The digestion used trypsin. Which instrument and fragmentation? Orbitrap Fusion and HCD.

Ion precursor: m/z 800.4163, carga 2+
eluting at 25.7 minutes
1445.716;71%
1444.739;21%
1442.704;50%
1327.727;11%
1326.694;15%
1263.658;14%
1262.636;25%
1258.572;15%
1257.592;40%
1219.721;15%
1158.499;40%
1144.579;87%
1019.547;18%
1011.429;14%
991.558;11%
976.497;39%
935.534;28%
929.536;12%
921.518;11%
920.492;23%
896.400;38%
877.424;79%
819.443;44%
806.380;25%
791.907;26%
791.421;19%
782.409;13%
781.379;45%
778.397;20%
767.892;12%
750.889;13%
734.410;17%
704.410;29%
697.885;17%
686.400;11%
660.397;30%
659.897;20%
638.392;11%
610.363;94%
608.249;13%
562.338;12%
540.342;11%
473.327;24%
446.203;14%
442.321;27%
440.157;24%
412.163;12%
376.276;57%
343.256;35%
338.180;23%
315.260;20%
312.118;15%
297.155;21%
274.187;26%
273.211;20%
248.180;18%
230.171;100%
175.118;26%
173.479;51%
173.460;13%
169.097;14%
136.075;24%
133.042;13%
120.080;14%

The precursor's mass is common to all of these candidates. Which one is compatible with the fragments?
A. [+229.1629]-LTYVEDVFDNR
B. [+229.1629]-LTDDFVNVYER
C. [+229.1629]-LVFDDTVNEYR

C fits best. Ion matches (b and y): 3 for A, 4 for B and 14 for C.

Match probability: 99%
Ion assignments: 120.080 is imm F | 136.075 is imm Y | 175.118 is y1 | 230.171 is cleaved tag | 315.260 is a1 | 338.180 is y2 | 343.256 is b1 | 442.321 is b2 | 686.400 is b4-H2O | 704.410 is b4 | 781.379 is y6 | 791.421 is prec-H2O++ | 791.907 is prec-NH3++ | 819.443 is b5 | 896.400 is y7 | 920.492 is b6 | 991.558 is a7 | 1011.429 is y8 | 1019.547 is b7 | 1158.499 is y9 | 1257.592 is y10 | 1262.636 is b9